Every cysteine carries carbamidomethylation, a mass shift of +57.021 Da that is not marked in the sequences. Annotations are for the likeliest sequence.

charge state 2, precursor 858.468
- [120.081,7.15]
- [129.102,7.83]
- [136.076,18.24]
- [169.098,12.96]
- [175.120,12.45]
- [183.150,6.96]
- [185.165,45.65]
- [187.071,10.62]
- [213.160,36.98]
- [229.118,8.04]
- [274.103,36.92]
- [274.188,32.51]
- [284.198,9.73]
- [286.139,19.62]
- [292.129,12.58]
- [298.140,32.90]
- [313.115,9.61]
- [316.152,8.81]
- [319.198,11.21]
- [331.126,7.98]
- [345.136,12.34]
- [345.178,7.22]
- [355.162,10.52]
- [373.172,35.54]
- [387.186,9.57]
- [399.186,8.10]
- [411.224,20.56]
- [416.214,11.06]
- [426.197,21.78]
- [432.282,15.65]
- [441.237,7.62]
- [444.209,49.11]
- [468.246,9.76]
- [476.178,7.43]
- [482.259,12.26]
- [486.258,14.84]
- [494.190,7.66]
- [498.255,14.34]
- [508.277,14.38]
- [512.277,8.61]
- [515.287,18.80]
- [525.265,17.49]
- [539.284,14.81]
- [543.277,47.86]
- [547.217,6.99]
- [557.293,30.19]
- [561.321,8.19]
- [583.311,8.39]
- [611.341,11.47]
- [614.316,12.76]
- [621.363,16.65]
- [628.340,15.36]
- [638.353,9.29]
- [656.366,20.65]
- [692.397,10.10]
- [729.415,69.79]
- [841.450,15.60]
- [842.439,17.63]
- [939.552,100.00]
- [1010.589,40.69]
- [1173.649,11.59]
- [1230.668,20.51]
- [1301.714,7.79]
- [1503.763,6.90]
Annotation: 939.552 y9 | 729.415 y7 | 543.277 b6 | 185.165 a2 | 1010.589 y10 | 213.160 b2 | 274.103 internal SDA | 298.140 internal PAE | 411.224 internal LPAE | 1230.668 y12 | 136.076 imm(Y) | 525.265 b6-H2O | 621.363 internal PLPAEI | 432.282 y4 | 486.258 b5 | 508.277 internal PLPAE | 169.098 internal AP | 292.129 internal AGY | 482.259 internal PAEIA | 1173.649 y11 | 319.198 y3 | 187.071 internal DA | 468.246 b5-H2O | 387.186 internal LSDA | 316.152 internal LSD | 583.311 internal PAEIAT | 561.321 y5 | 331.126 internal SDAG | 129.102 y1-H2O | 1301.714 y13 | 1503.763 y15
Peptide call: VLSDAGYAPLPAEIATK
How sure: 99%
PTMs: none; Elemental formula: C78H126N18O25; Calculated monoisotopic mass: 1714.9142 Da; Backbone bonds with an ion: 10 of 16; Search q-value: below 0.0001; Precursor neutral mass: 1714.921 Da

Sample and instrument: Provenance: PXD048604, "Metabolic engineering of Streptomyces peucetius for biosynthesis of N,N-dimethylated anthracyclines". Origin (species): Streptomyces peucetius subsp. caesius. The sample was digested using trypsin. Fragmentation was carried out by HCD, with Q Exactive HF as the instrument.